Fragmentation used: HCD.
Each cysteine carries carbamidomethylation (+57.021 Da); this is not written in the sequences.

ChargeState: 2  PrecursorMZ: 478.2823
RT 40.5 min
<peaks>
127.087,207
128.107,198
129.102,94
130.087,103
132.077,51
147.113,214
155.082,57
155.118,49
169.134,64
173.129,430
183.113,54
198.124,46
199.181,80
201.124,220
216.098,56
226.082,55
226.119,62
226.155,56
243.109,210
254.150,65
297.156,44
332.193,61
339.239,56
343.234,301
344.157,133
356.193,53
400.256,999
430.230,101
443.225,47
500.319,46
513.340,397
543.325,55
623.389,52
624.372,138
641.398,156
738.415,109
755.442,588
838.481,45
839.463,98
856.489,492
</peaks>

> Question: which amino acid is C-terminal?
Lysine, i.e. K.

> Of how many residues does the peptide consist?
Its length is 9 residues.

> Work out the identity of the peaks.
147.113: y1
343.234: y3
400.256: y4
513.340: y5
641.398: y6
755.442: y7
856.489: y8
201.124: b2
443.225: b4
129.102: y1-H2O
130.087: y1-NH3
624.372: y6-NH3
738.415: y7-NH3
838.481: y8-H2O
839.463: y8-NH3
183.113: b2-H2O
297.156: b3-H2O
173.129: a2
127.087: int GP-CO
155.082: int GP
216.098: int TN
243.109: int NQ
254.150: int GPV
344.157: int TNQ
356.193: int NQI

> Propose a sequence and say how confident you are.
1. VTNQIGPVK (prob. 0.99)

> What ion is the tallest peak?
m/z 400.256 is due to y4, that is, the last 4 residues (GPVK), charge 1+.